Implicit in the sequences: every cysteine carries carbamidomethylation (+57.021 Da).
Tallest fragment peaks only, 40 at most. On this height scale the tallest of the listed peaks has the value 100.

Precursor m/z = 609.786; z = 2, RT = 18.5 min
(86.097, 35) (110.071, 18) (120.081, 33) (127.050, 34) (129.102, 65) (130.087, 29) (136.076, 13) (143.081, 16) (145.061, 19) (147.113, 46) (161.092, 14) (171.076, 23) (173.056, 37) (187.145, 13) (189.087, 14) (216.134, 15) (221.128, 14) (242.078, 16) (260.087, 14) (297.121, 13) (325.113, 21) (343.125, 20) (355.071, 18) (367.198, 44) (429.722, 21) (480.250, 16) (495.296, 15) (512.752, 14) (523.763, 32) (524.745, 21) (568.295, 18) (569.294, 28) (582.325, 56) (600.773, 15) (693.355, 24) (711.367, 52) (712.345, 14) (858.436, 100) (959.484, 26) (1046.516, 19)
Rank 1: GDSTFESKGYK
Confidence in the match: 99%
Theoretical neutral mass: 1217.5564 Da
Intensity explained: 72%
Observed mass: 1217.557 Da
Order not fixed by the main ion series: G1-D2, G9-Y10
Fragment ions:
ion	m/z
y1 +K	147.11
y3 +GY	367.20
y4 +K	495.30
y5 +S	582.33
y6 +E	711.37
y7 +F	858.44
y7++	429.72
y8 +T	959.48
y8++	480.25
y9 +S	1046.52
y9++	523.76
b2 +GD	173.06
b3 +S	260.09
y1-H2O	129.10
y1-NH3	130.09
y6-H2O	693.36
b3-H2O	242.08
b4-H2O	343.13
a2	145.06
internal-ST-CO	161.09
internal-ST-H2O	171.08
internal-ST	189.09
internal-SK	216.13
imm(F)	120.08
imm(Y)	136.08

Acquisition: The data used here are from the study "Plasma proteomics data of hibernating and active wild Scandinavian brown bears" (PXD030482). Sample from Ursus arctos arctos. Experimental condition: material: blood plasma (EDTA); extract: 50K MWCO filter permeate. Proteins were subjected to digestion with trypsin. Peptides were fragmented with HCD and the spectra were recorded on Q Exactive HF.